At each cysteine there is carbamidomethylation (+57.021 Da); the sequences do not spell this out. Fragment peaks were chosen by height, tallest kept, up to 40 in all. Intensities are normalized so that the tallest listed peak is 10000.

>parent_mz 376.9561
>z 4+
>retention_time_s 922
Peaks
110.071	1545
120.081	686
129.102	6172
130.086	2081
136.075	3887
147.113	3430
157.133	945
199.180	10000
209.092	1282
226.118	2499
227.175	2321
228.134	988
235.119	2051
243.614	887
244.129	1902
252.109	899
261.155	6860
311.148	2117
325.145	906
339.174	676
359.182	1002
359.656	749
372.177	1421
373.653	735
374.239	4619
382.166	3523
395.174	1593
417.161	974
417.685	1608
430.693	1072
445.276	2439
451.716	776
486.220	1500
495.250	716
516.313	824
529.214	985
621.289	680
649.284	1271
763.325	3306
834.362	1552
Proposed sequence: IIPHHNYNAAINK
Match confidence: 0.99
PTMs: none; Formula: C68H105N21O18; Calculated mass: 1503.7946 Da; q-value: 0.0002; Protein: Coagulation factor IX (F9, P00740); Protein positions: 299-311
Assigned peaks: 147.11 [y1]; 261.16 [y2]; 374.24 [y3]; 445.28 [y4]; 516.31 [y5]; 227.18 [b2]; 495.25 [b8++]; 129.10 [y1-H2O]; 130.09 [y1-NH3]; 244.13 [y2-NH3]; 199.18 [a2]; 228.13 [int. IN]; 235.12 [int. PH]; 252.11 [int. HN]; 372.18 [int. PHH]; 486.22 [int. PHHN]; 529.21 [int. HNYN]; 649.28 [int. PHHNY]; 763.33 [int. PHHNYN]; 110.07 [imm H]; 136.08 [imm Y]

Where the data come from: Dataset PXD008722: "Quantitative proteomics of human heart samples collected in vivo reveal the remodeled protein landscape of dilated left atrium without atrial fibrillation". The sample comes from Homo sapiens. Conditions of this sample: material: right atrium biopsy; clinical group: mitral valve regurgitation; fraction: 3. Digestion of the proteins employed trypsin. Instrument: Q Exactive, HCD.